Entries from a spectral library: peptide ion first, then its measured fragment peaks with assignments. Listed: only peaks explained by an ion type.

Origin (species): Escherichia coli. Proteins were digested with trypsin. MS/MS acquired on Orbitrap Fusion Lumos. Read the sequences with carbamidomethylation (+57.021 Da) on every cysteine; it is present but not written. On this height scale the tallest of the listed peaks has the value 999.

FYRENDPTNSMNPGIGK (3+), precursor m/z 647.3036
155.082 47 internal PG
171.113 61 internal GI
181.097 36 internal PT-H2O
186.124 47 y2-H2O
199.108 37 internal PT
202.082 41 internal NS
204.134 226 y2
212.103 32 internal NP
268.166 45 internal PGI
269.125 43 internal NPG
283.144 77 a2
317.218 65 y3
357.213 33 y4-NH3
374.240 65 y4
382.209 33 internal NPGI
404.667 34 b6-NH3²⁺
413.180 142 b6²⁺
461.707 44 b7²⁺
467.240 36 b3
471.293 680 y5
503.226 30 b8-H2O²⁺
512.231 35 b8²⁺
515.221 57 internal REND
568.309 49 y6-NH3
585.336 221 y6
603.763 43 b10-H2O²⁺
612.767 46 b10²⁺
678.284 115 b11²⁺
710.327 103 b5
716.376 150 y7
803.408 255 y8
807.343 110 b6-H2O
808.330 84 b6-NH3
825.352 999 b6
900.425 81 y9-NH3
917.452 257 y9
922.407 35 b7
995.461 29 a8
1001.474 34 y10-NH3
1005.442 56 b8-H2O
1018.499 57 y10
1023.454 98 b8
1137.495 40 b9
1206.517 33 b10-H2O
1224.526 31 b10
How sure: 0.99